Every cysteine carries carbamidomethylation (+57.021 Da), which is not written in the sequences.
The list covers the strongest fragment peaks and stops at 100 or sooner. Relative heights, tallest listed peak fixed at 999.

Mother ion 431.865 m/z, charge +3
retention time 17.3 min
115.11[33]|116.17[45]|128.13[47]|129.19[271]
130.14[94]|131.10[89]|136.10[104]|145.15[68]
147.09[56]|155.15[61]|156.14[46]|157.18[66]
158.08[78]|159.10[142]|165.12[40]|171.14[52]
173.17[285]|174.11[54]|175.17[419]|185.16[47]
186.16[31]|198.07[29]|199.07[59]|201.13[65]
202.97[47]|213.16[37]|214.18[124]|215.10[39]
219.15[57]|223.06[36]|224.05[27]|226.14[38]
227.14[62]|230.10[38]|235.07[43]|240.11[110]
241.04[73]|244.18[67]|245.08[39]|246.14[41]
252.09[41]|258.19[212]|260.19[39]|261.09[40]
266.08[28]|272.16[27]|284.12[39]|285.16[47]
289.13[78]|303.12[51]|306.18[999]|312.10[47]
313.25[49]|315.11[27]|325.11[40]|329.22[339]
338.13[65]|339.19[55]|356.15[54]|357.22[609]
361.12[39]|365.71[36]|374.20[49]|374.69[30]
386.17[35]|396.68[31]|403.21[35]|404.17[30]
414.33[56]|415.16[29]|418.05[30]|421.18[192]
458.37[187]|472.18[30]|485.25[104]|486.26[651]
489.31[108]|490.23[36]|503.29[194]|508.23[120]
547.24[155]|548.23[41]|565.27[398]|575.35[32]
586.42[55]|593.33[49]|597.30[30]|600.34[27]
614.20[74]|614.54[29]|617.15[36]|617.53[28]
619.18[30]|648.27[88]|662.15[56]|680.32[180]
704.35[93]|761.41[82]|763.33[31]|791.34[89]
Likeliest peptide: RTVEQDGSDMR 99%
PTMs: none | Monoisotopic mass: 1292.5779 Da | Share of listed intensity explained: 49% | Backbone bonds with an ion: 9 of 10 | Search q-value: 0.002 | Protein: methionine adenosyltransferase (AB1Y20_005107, A0AB34J5M7) | Protein positions: 223-233 | Taxon: Prymnesium parvum | Observed mass: 1292.573 Da | Order not shown by the fragments: R1-T2
Ion assignments: a(1) (129.19), y(1) (175.17), b(2)-H2O (240.11), b(2) (258.19), y(2) (306.18), a(3) (329.22), b(3) (357.22), y(3)-H2O (403.21), y(3) (421.18), b(4) (486.26), y(4) (508.23), y(5)-H2O (547.24), y(5) (565.27), y(6) (680.32), y(7)-NH3 (791.34)

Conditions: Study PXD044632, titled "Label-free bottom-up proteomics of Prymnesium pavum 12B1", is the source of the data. The biological material was derived from Prymnesium parvum. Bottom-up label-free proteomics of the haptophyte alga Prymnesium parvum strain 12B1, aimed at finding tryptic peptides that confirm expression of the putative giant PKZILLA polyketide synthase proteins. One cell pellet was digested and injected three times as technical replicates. Sample details: strain: 12B1; material: lyophilized cell pellet; extract: tryptic peptides (urea/SDS lysate). Peptides were generated by digestion with trypsin. Instrument used: Orbitrap Fusion. Fragmentation used: HCD. Expect fragment mass errors of up to 0.5 m/z.